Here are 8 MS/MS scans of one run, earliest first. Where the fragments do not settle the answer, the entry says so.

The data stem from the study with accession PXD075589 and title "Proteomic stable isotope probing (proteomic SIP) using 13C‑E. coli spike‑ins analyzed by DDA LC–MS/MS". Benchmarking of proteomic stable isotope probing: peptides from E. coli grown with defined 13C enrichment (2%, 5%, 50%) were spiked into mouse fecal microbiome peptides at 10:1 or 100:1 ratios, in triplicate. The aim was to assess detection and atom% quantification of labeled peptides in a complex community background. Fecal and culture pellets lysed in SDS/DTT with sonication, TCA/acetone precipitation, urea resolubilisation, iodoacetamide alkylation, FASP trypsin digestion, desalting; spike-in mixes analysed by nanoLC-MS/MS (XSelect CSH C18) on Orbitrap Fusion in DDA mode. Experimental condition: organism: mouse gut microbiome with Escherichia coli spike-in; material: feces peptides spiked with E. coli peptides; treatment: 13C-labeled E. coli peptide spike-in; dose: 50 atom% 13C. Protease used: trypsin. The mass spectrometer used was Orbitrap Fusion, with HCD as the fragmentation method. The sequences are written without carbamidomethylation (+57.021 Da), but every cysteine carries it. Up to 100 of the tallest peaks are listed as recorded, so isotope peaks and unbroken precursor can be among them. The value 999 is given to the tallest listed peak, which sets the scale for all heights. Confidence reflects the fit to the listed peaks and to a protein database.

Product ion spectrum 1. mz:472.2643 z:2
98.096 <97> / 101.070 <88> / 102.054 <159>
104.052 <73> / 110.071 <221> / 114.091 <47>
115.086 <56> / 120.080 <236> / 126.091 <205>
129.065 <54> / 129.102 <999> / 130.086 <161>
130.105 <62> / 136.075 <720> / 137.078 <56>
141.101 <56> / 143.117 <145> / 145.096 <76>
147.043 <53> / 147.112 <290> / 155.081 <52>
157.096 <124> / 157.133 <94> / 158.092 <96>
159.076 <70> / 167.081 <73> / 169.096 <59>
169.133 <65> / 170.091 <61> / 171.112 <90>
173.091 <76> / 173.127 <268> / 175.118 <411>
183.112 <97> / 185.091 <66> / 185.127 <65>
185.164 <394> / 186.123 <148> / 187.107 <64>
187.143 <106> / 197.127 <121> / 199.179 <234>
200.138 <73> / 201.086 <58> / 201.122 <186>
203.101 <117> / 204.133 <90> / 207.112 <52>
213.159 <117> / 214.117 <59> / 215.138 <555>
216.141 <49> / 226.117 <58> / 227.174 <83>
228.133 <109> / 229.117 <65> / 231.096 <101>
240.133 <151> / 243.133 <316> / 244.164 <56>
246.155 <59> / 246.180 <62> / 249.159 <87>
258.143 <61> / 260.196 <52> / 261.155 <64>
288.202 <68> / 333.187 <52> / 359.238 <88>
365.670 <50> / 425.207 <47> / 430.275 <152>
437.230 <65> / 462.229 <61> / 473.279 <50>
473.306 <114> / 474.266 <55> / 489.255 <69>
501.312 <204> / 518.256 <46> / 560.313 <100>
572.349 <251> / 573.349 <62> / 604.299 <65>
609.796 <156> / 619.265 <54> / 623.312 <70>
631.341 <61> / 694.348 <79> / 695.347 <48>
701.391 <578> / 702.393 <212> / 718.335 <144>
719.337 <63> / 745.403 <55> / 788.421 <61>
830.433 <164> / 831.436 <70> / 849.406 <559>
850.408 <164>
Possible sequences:
1) LEEAAAALR [0.99]
Modifications: none
Chemical formula: C40H70N12O14
Measured neutral mass: 942.514 Da
Identified fragments: y7 701.39 | a2 215.14 | y1 175.12 | b2 243.13 | y6 572.35 | y7 M+1 702.39 | y5 501.31 | y8 830.43 | immonium E 102.05 | y4 430.28 | y1-17 158.09 | y3 359.24 | y8 M+1 831.44 | y2 288.20 | y6 M+1 573.35 | internal AAA 214.12 | a2 M+1 216.14

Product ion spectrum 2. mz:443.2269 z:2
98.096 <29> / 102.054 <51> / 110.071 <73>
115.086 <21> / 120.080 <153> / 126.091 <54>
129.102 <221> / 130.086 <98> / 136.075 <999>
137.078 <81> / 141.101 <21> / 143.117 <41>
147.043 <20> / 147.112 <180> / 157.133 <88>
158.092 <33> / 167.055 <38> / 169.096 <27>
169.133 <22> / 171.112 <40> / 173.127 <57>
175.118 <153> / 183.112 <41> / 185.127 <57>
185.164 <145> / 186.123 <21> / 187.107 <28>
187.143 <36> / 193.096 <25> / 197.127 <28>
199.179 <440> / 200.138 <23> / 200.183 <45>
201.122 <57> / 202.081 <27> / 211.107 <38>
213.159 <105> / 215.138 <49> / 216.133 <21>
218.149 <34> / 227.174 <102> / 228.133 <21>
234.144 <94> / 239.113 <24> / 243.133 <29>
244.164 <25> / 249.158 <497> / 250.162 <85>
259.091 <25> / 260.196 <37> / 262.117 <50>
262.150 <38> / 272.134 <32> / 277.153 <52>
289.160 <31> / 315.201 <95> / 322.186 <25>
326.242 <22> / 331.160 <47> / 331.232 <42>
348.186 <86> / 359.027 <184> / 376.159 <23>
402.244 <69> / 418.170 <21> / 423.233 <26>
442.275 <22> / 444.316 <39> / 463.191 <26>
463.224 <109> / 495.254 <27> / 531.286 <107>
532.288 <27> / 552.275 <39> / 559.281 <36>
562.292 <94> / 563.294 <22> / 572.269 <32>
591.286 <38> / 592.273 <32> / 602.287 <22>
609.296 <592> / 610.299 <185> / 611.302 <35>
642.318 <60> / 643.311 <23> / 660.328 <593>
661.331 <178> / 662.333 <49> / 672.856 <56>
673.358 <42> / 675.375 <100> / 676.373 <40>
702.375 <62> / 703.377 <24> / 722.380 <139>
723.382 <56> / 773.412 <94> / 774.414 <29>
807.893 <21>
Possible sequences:
1) YLGGFNSK [0.99]
Modifications: none
Chemical formula: C41H60N10O12
Measured neutral mass: 884.439 Da
Identified fragments: immonium Y 136.08 | y6 609.30 | a2 249.16 | y1-18 129.10 | y6 M+1 610.30 | y1 147.11 | immonium F 120.08 | y7 722.38 | y1-17 130.09 | y2 234.14 | y3 348.19 | a2 M+1 250.16 | immonium Y M+1 137.08 | y7 M+1 723.38 | b2 277.15 | internal GGF 262.12 | y3-17 331.16 | y5 552.28 | y6-18 591.29 | y6 M+2 611.30 | y6-17 592.27 | y4 495.25 | internal GGFN 376.16 | y2-18 216.13 | internal LGG 228.13

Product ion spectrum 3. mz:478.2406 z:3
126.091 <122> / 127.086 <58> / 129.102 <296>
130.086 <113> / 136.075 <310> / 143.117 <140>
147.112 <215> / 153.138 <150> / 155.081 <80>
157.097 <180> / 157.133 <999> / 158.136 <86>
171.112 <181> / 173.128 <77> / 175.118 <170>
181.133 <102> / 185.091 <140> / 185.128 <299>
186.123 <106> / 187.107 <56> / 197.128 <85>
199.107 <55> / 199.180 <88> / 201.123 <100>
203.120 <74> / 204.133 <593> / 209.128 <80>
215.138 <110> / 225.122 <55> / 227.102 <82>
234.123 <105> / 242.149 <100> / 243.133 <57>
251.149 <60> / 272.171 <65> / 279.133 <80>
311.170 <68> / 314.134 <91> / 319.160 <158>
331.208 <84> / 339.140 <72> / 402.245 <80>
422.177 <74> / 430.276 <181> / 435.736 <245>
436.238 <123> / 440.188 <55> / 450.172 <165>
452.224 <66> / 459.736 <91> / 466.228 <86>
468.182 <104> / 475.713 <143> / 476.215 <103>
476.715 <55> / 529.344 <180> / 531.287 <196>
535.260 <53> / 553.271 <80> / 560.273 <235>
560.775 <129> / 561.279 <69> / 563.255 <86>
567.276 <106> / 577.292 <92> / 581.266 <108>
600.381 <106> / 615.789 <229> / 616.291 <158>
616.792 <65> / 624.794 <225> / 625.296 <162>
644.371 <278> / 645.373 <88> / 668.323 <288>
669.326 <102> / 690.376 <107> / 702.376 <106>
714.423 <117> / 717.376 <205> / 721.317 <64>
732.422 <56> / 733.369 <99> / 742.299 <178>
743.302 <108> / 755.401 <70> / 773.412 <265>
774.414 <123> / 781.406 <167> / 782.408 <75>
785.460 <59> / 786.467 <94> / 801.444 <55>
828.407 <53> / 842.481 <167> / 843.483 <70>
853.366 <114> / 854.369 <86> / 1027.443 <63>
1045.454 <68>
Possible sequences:
1) AIGEGSNINNSTQK [0.60]
Measured neutral mass: 1431.700 Da
Identified fragments: a2 157.13 | b2 185.13 | y1-18 129.10 | y12-18^2 615.79 | y12^2 624.79 | y1 147.11 | y12^2 M+1 625.30 | y12-18^2 M+1 616.29 | y1-17 130.09 | b3 242.15 | y5 577.29 | y8^2 459.74 | a2 M+1 158.14 | y12-18^2 M+2 616.79

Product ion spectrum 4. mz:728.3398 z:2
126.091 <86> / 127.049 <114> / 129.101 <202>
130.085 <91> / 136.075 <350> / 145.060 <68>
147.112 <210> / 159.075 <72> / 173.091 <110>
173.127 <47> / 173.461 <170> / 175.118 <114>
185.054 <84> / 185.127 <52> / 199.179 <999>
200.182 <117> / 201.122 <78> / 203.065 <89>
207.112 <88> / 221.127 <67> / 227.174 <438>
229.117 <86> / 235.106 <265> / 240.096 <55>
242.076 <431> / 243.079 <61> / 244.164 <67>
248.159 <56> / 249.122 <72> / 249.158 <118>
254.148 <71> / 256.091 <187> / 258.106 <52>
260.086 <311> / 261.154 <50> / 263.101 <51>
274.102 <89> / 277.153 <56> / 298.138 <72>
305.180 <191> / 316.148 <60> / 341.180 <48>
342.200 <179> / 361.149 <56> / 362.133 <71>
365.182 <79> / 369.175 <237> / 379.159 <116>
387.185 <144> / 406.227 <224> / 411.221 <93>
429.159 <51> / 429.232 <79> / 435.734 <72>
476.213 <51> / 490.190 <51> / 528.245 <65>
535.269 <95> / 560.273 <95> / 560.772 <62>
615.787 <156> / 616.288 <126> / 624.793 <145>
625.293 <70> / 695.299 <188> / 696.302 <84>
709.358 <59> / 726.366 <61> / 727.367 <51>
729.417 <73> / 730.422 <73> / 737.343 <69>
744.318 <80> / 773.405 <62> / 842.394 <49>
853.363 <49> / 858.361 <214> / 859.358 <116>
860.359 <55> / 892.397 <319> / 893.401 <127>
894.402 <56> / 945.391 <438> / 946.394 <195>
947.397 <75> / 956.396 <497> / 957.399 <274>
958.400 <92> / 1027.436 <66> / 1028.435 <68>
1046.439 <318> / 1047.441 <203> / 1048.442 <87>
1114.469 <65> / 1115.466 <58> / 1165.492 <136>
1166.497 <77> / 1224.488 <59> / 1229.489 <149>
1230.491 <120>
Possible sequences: no reliable match
Measured neutral mass: 1454.665 Da

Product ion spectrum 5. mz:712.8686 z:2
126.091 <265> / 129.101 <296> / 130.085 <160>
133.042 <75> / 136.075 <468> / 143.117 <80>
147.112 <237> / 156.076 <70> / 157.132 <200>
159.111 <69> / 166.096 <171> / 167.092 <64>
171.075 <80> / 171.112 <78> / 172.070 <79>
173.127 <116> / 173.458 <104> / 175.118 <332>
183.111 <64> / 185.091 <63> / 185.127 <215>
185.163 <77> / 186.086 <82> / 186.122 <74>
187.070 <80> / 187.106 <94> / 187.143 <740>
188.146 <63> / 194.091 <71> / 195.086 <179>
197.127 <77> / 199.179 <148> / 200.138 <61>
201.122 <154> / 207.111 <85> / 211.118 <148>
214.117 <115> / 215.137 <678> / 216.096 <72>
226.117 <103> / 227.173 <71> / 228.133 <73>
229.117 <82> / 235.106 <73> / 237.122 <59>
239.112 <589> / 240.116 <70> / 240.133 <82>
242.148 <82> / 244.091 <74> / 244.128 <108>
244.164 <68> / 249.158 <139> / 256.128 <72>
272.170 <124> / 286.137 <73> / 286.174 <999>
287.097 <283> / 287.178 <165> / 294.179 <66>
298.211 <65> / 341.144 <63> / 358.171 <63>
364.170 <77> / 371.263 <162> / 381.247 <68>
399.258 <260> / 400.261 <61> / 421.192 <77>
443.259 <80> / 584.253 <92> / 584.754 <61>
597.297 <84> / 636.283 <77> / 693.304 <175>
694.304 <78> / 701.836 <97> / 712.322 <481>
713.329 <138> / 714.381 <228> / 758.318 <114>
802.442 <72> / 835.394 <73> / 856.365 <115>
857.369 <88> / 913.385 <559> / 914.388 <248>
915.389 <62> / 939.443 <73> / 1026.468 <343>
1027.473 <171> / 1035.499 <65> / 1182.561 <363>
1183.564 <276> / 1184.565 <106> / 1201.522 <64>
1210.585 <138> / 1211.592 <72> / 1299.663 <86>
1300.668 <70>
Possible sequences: no peptide assigned
Measured neutral mass: 1423.723 Da

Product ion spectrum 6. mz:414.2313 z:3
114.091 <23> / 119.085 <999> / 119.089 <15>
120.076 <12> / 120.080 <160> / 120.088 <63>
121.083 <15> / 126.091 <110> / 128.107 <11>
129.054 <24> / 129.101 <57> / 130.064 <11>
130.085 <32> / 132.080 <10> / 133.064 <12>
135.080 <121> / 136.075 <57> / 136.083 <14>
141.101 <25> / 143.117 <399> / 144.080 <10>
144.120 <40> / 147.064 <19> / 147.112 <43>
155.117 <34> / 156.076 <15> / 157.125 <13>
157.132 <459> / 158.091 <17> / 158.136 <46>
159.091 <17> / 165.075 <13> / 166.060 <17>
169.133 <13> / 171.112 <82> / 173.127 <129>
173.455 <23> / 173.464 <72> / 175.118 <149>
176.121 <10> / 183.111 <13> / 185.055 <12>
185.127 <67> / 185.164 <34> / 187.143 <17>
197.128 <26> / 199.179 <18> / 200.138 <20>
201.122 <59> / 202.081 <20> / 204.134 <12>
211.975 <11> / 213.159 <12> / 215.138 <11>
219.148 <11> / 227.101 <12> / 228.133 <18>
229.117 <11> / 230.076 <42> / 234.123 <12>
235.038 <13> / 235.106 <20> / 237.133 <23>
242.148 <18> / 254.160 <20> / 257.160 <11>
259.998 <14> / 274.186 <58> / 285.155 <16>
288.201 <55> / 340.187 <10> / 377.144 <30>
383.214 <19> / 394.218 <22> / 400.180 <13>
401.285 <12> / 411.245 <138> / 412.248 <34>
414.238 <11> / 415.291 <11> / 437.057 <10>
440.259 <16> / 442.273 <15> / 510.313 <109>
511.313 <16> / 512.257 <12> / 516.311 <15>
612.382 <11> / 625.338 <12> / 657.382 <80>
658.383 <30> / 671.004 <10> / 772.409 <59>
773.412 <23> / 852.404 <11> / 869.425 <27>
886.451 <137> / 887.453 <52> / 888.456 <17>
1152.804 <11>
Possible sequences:
1) AIGINDFVHVR [0.99]
Modifications: none
Chemical formula: C56H89N17O15
Measured neutral mass: 1239.672 Da
Identified fragments: a2 157.13 | immonium F 120.08 | y1 175.12 | y3 411.25 | y7 886.45 | y4 510.31 | y5 657.38 | b2 185.13 | y6 772.41 | y2 274.19 | y7 M+1 887.45 | a2 M+1 158.14 | y3 M+1 412.25 | internal NDF 377.14 | y5 M+1 658.38 | y7-17 869.43 | y6 M+1 773.41 | y3-17 394.22 | b3 242.15 | y1-17 158.09 | y7 M+2 888.46 | y4 M+1 511.31 | internal GIN 285.16 | immonium F M+1 121.08 | internal GIND 400.18 | y2-17 257.16 | y1 M+1 176.12

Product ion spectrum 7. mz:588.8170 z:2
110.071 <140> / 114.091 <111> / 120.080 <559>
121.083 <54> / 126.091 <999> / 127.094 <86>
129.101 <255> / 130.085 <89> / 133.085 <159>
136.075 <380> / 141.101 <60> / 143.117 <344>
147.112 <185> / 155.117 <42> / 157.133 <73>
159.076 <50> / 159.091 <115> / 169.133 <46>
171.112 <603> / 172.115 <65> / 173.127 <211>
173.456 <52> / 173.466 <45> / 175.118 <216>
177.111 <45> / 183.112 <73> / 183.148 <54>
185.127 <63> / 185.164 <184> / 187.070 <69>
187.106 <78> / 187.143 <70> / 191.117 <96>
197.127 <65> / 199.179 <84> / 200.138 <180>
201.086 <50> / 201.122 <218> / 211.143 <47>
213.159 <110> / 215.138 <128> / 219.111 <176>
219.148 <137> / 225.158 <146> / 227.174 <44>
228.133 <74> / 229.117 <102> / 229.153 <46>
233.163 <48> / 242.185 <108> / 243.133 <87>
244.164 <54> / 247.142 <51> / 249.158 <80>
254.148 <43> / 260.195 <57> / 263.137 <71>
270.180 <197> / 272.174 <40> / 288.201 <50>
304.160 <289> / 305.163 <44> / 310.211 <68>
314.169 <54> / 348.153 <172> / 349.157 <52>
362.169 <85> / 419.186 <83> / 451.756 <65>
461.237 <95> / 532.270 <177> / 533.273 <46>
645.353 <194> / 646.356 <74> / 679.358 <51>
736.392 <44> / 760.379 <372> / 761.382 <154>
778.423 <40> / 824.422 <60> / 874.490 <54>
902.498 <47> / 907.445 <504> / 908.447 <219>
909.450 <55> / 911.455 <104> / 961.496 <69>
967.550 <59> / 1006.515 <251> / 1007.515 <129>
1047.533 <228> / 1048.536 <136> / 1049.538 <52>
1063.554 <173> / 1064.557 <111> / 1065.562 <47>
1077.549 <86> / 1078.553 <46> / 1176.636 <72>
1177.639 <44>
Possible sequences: unknown
Measured neutral mass: 1175.619 Da

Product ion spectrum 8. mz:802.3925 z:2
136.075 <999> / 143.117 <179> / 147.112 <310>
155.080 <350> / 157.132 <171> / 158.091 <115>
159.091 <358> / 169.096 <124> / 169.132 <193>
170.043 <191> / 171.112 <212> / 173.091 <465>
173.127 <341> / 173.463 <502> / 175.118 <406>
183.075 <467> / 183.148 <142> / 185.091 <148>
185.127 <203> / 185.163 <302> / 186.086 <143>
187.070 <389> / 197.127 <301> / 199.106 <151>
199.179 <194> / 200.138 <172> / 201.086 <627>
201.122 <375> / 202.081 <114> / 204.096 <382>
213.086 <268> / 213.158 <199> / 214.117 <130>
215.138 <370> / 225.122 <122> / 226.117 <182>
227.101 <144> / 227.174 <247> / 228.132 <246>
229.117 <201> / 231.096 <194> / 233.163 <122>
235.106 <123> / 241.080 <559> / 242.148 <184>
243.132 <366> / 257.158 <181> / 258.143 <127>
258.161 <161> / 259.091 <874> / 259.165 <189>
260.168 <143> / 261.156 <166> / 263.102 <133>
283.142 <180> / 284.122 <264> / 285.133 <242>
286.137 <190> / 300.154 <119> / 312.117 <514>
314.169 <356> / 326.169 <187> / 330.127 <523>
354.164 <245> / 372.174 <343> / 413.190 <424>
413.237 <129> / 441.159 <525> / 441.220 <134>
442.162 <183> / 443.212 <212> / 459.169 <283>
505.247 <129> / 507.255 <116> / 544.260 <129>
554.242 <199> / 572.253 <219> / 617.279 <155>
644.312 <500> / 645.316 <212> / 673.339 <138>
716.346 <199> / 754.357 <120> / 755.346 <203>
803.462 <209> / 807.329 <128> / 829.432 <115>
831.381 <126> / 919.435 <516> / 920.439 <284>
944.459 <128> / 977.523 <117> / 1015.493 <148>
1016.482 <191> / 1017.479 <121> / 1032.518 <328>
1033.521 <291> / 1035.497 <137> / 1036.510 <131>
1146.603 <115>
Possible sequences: unassigned
Measured neutral mass: 1602.770 Da